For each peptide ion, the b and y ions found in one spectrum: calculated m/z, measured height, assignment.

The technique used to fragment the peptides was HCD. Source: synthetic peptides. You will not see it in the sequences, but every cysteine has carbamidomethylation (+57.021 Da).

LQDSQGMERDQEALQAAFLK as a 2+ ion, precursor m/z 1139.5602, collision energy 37
147.113 / 73 y_1
242.150 / 98 b_2
260.197 / 100 y_2
357.177 / 41 b_3
407.265 / 61 y_3
444.209 / 12 b_4
478.302 / 41 y_4
549.340 / 39 y_5
644.783 / 14 b_11(2+)
677.398 / 18 y_6
709.304 / 32 b_12(2+)
744.823 / 62 b_13(2+)
801.365 / 16 b_14(2+)
865.394 / 12 b_15(2+)
900.913 / 20 b_16(2+)
961.475 / 18 y_17(2+)
1045.473 / 12 b_9
1160.500 / 30 b_10
1288.559 / 16 b_11
1417.601 / 34 b_12
1488.638 / 55 b_13
1601.722 / 34 b_14

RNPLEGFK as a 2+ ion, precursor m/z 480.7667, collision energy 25
147.113 / 61 y_1
241.148 / 2 b_4(2+)
271.151 / 12 b_2
294.181 / 17 y_2
305.669 / 3 b_5(2+)
334.180 / 5 b_6(2+)
351.203 / 67 y_3
480.245 / 33 y_4
610.331 / 84 b_5
667.352 / 74 b_6
690.382 / 14 y_6
804.425 / 9 y_7
814.421 / 100 b_7

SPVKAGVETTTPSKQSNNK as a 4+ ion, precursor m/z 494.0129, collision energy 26
131.081 / 4 y_2(2+)
147.113 / 8 y_1
185.092 / 29 b_2
240.133 / 2 y_6(3+)
261.156 / 2 y_2
284.160 / 6 b_3
295.648 / 3 y_5(2+)
301.495 / 2 y_8(3+)
320.195 / 6 b_7(2+)
335.177 / 4 y_9(3+)
359.696 / 3 y_6(2+)
375.199 / 2 y_3
384.716 / 19 b_8(2+)
402.542 / 7 y_11(3+)
412.255 / 2 b_4
435.240 / 11 b_9(2+)
451.738 / 97 y_8(2+)
462.231 / 11 y_4
485.764 / 11 b_10(2+)
502.262 / 45 y_9(2+)
540.314 / 11 b_6
552.786 / 39 y_10(2+)
563.964 / 31 y_16(3+)
590.289 / 13 y_5
596.987 / 100 y_17(3+)
603.310 / 93 y_11(2+)
629.337 / 57 y_18(3+)
639.382 / 22 b_7
667.831 / 57 y_12(2+)
718.384 / 3 y_6
745.876 / 9 y_14(2+)
768.425 / 12 b_8
781.394 / 31 y_15(2+)
805.416 / 4 y_7
845.442 / 4 y_16(2+)
869.473 / 5 b_9
902.469 / 16 y_8
1003.517 / 4 y_9
1071.568 / 3 b_11

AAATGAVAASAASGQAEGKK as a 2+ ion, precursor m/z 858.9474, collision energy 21
147.113 / 25 y_1
332.229 / 49 y_3
443.225 / 31 b_6
461.272 / 18 y_4
542.293 / 77 b_7
613.330 / 55 b_8
684.367 / 37 b_9
701.868 / 12 y_16(2+)
717.389 / 19 y_7
752.392 / 27 y_17(2+)
787.910 / 27 y_18(2+)
804.421 / 49 y_8
842.437 / 19 b_11
875.458 / 69 y_9
913.474 / 20 b_12
946.495 / 40 y_10
1000.506 / 21 b_13
1033.527 / 66 y_11
1104.564 / 84 y_12
1175.601 / 100 y_13
1274.670 / 42 y_14
1385.666 / 14 b_17